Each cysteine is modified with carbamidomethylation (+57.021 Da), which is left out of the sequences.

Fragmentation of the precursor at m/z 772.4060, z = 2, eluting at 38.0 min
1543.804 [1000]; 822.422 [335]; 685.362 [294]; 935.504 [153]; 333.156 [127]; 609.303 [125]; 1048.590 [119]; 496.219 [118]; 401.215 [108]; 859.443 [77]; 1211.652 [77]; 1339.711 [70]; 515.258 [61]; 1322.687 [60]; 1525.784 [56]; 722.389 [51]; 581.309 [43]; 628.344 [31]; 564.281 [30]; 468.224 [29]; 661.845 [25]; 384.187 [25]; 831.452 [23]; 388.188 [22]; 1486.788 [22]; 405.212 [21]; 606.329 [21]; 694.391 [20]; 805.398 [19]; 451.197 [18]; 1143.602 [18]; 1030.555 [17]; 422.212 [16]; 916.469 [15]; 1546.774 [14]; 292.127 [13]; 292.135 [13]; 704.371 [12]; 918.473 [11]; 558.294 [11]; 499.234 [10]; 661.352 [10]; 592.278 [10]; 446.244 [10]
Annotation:
  401.215 y(3) +PER
  515.258 y(4) +N
  628.344 y(5) +L
  685.362 y(6) +G
  822.422 y(7) +H
  935.504 y(8) +L
  1048.590 y(9) +L
  1211.652 y(10) +Y
  606.329 y(10)^2+
  1339.711 y(11) +Q
  1486.788 y(12) +F
  333.156 b(3) +GFQ
  496.219 b(4) +Y
  609.303 b(5) +L
  722.389 b(6) +L
  859.443 b(7) +H
  916.469 b(8) +G
  1143.602 b(10) +LN
  384.187 y(3)-NH3
  805.398 y(7)-NH3
  918.473 y(8)-NH3
  1322.687 y(11)-NH3
  661.352 y(11)-H2O^2+
  661.845 y(11)-NH3^2+
  592.278 b(5)-NH3
  704.371 b(6)-H2O
  468.224 a(4)
  581.309 a(5)
  694.391 a(6)
  831.452 a(7)
  1543.804 prec
  292.127 internal QY
  405.212 internal QYL
  422.212 internal HGLN
Peptide call: GFQYLLHGLNPER
How sure: 99%
Alternatives: none
PTMs: none; Monoisotopic mass: 1542.7943 Da; Error: +2.0 ppm; Explained intensity: 94%; Protein match: Acyl-CoA dehydrogenase (CCNA_02413, A0A0H3CC12); Location: 234-246; Taxon: Caulobacter vibrioides; Neutral mass: 1542.797 Da; Order not fixed by the main ion series: P11-R13

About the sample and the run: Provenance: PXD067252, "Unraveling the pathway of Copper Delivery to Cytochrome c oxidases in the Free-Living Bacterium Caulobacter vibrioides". The sample was prepared from Caulobacter vibrioides NA1000. Conditions of this sample: strain: NA1000; material: whole cells. The proteins had been digested by trypsin. Instrument used: timsTOF Pro.